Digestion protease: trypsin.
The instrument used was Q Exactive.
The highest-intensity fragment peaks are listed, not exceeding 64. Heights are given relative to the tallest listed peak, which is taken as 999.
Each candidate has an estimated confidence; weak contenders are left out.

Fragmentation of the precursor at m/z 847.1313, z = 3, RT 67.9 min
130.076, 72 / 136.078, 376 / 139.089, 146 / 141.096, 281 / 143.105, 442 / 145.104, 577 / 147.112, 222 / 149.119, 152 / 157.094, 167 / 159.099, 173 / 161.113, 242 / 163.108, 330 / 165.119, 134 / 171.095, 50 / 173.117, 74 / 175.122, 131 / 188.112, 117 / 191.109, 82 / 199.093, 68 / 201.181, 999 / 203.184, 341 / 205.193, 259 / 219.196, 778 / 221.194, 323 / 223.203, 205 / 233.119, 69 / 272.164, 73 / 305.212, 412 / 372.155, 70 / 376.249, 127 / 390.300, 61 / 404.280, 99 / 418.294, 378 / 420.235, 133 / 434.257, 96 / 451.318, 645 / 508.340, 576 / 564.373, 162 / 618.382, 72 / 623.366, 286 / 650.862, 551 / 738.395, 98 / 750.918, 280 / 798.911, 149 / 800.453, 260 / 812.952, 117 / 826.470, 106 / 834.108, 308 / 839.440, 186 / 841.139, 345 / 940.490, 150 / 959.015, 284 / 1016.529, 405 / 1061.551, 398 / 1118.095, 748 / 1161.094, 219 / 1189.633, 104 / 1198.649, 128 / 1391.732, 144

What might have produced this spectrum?
(itraq8)-ISEIRPGQDVTVTTDN(deam)GK(itraq8), 99%

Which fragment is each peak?
m/z 305.212: intact tag
m/z 390.300: a1+
m/z 418.294: b1+
m/z 451.318: y1+
m/z 508.340: y2+
m/z 623.366: y3+
m/z 650.862: b9++
m/z 738.395: y4+
m/z 750.918: b11++
m/z 800.453: b12++
m/z 839.440: y5+
m/z 940.490: y6+
m/z 959.015: b15++
m/z 1016.529: b16++
m/z 1061.551: y17++

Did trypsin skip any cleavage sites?
No.

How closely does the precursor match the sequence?
The computed m/z is 847.1323; the error is therefore -1.2 ppm.

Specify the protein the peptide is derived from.
Aconitate hydratase (Lalb_Chr03g0028741, A0A6A4QR53, Lupinus albus), residues 935 to 952; number of other genes with the same peptide: 3.

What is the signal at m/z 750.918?
m/z 750.918 is labelled b11++, which refers to the first 11 residues (ISEIRPGQDVT), charge 2+.